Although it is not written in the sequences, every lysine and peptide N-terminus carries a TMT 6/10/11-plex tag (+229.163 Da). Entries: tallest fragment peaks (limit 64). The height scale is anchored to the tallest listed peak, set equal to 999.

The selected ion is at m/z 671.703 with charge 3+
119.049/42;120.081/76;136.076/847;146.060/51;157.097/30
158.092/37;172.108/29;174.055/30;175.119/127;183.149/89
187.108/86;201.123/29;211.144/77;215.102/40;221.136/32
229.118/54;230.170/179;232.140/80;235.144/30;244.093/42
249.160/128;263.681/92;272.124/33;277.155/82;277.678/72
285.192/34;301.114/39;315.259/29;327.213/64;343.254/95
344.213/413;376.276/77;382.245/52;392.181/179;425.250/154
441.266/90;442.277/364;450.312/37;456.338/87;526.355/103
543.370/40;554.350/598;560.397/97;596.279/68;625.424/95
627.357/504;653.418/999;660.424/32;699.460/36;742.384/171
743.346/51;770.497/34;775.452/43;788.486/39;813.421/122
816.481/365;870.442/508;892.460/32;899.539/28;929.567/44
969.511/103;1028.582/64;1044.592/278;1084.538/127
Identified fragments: 175.12 -> y1, 232.14 -> y2, 442.28 -> y4, 627.36 -> y6, 742.38 -> y7, 813.42 -> y8, 870.44 -> y9, 969.51 -> y10, 1084.54 -> y11, 344.21 -> b1, 441.27 -> b2, 554.35 -> b3, 653.42 -> b4, 816.48 -> b5, 929.57 -> b6, 1044.59 -> b7, 158.09 -> y1-NH3, 327.21 -> y3-H2O, 425.25 -> y4-NH3, 277.16 -> y5-NH3²⁺, 526.36 -> a3, 625.42 -> a4, 788.49 -> a5, 157.10 -> int(VG), 183.15 -> int(PL-CO), 187.11 -> int(DV-CO), 201.12 -> int(LD-CO), 211.14 -> int(PL), 215.10 -> int(DV), 229.12 -> int(LD), 244.09 -> int(GAD), 272.12 -> int(DVG), 301.11 -> int(DGQ), 392.18 -> int(YLD), 136.08 -> imm. Y, 230.17 -> cleaved tag
Potential peptides:
#1 NPLVYLDVGADGQPLGR, probability 0.99
Modifications: only the fixed ones
Chemical formula: C87[13C]4H146N23[15N]O27
Calculated mass: 2012.0894 Da
Matched intensity: 83%
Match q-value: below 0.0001
Source protein: Peptidyl-prolyl cis-trans isomerase (PPIF, A0A9L0R960)
Location: 45-61
Protein's organism: Equus caballus
Observed mass: 2012.087 Da

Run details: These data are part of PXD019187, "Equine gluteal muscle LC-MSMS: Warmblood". Species: Equus caballus. Experimental condition: strain: Warmblood; material: gluteus medius muscle; mixed groups: myofibrillar myopathy and control horses in one TMT10 set; extract: RIPA buffer protein extract, tryptic peptides. The digest was prepared with trypsin. Run on Q Exactive HF.